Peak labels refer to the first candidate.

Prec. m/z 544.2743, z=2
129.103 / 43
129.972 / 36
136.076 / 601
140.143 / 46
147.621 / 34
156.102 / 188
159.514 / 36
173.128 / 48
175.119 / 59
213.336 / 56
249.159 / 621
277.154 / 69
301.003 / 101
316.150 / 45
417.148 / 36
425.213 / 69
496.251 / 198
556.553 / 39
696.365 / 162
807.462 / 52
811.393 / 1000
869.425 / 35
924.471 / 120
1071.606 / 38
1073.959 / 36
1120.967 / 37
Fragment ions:
175.119  y(1)
425.213  y(3)
496.251  y(4)
696.365  y(5)
811.393  y(6)
924.471  y(7)
277.154  b(2)
249.159  a(2)
316.150  DK[+72.0211] internal
136.076  Y immonium
Leading candidate: YIDK[+72.0211]ASYR
Conf.: fairly confident
Modified residues: lactylation on K4; Calculated mass: 1086.5346 Da; Mass error: -0.5 ppm; Bond coverage: 6 of 7

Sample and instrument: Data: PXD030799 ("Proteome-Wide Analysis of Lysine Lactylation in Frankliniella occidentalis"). The analysed material came from Frankliniella sp. BIOUG14947-G11. The sample: material: whole insect; extract: anti-lactyllysine immunoaffinity enrichment. Protein cleavage by trypsin. Instrument = Q Exactive HF; fragmentation = HCD.